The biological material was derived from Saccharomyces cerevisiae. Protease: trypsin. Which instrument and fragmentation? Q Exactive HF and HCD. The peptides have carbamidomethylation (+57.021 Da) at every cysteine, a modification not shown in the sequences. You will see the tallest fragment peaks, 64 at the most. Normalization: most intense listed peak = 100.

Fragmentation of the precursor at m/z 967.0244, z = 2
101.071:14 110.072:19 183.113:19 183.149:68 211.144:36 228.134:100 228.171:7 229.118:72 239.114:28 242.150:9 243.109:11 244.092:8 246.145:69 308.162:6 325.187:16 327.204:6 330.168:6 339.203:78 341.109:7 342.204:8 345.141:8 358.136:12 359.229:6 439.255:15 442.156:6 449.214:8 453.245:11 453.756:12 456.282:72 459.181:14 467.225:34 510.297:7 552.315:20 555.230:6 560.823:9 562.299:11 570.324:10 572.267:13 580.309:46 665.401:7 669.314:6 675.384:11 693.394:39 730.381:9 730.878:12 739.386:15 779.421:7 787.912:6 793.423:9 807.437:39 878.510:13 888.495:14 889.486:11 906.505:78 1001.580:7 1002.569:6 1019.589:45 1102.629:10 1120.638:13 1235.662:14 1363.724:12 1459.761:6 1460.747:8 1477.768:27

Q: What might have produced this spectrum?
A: HTLDIINVLTDQNPIQV
Confidence in the match: 0.99

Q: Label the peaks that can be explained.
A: 228.134 -> y2-H2O, 906.505 -> b8, 339.203 -> int. PIQ, 229.118 -> y2-NH3, 456.282 -> y4, 246.145 -> y2, 183.149 -> int. PI-CO, 580.309 -> b5, 1019.589 -> b9, 807.437 -> b7, 693.394 -> b6, 211.144 -> int. PI, 467.225 -> b4, 239.114 -> b2, 1477.768 -> b13, 552.315 -> b10-NH3 2+, 110.072 -> imm(H), 325.187 -> int. NPI, 739.386 -> b13 2+, 439.255 -> y4-NH3, 459.181 -> int. TDQN, 1235.662 -> b11, 888.495 -> b8-H2O, 101.071 -> imm(Q), 1120.638 -> b10, 878.510 -> a8, 1363.724 -> b12, 453.756 -> b8 2+, 730.878 -> b13-NH3 2+, 358.136 -> int. DQN, 562.299 -> b5-H2O, 889.486 -> b8-NH3, 675.384 -> b6-H2O, 243.109 -> int. QN, 453.245 -> int. QNPI, 570.324 -> y5, 1102.629 -> b10-H2O, 242.150 -> int. IQ, 730.381 -> b13-H2O 2+, 560.823 -> b10 2+, 1460.747 -> b13-NH3, 342.204 -> y3-NH3, 244.092 -> int. DQ, 345.141 -> int. TDQ, 449.214 -> b4-H2O, 665.401 -> a6, 1001.580 -> b9-H2O, 510.297 -> b9 2+, 330.168 -> int. TLD, 787.912 -> b14 2+, 1002.569 -> b9-NH3, 1459.761 -> b13-H2O, 359.229 -> y3, 327.204 -> int. INV